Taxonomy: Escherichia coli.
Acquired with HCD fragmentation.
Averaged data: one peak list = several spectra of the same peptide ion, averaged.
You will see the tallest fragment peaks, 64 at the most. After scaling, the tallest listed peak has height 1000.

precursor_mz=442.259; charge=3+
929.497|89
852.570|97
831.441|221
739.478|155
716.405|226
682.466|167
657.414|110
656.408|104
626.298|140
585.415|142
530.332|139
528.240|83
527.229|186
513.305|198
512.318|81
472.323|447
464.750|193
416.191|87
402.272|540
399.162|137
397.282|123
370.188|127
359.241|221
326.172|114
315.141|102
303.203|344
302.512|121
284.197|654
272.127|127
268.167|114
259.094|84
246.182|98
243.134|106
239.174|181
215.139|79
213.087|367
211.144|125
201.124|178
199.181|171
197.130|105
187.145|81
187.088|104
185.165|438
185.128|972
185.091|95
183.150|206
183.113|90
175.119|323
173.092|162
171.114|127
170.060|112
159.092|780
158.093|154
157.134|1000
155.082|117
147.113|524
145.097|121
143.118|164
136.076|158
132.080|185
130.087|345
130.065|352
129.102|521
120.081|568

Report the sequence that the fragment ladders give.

A neutral mass of 1323.755 Da follows from the precursor at m/z 442.259 with charge 3+.

y ions in order from the C-terminus, measured from water plus a proton (19.018):
y1 147.113: +128.095 = K
y2 246.182: +99.069 = V
y3 303.203: +57.021 = G
y4 402.272: +99.069 = V
y5 530.332: +128.060 = Q
y6 716.405: +186.073 = W
y7 831.441: +115.036 = D
Going from the last y ion to the whole peptide (MH+): 493.32 = a gap, left open

The b series goes from the N-terminus, and its starting value is a proton (1.007):
b2 185.128: +184.121 = a mass that would fit A + L/I
b3 284.197: +99.069 = V
b4 397.282: +113.085 = L/I

Between the cleavages of b 397.282 and y 831.441, by the precursor mass: 97.05 = P

These singly charged ions give only part of the sequence: [gap 184.121]VLPDWQVGVK. L is written for L/I.

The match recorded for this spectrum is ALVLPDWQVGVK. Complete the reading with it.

AL weighs 184.121, for the gap of 184.121.
Peptide mass: 1323.755 Da (calculated).

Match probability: 0.99
Assigned peaks: 147.113 y1 +K, 246.182 y2 +V, 303.203 y3 +G, 402.272 y4 +V, 530.332 y5 +Q, 716.405 y6 +W, 831.441 y7 +D, 464.750 y8^2 +P, 185.128 b2 +AL, 284.197 b3 +V, 397.282 b4 +L, 129.102 y1-H2O, 130.087 y1-NH3, 513.305 y5-NH3, 157.134 a2, 183.150 internal LP-CO, 185.091 internal PD-CO, 211.144 internal LP, 213.087 internal PD, 315.141 internal WQ, 326.172 internal LPD, 399.162 internal PDW, 527.229 internal PDWQ, 626.298 internal PDWQV, 159.092 imm W, 528.240 internal PDWQ 13C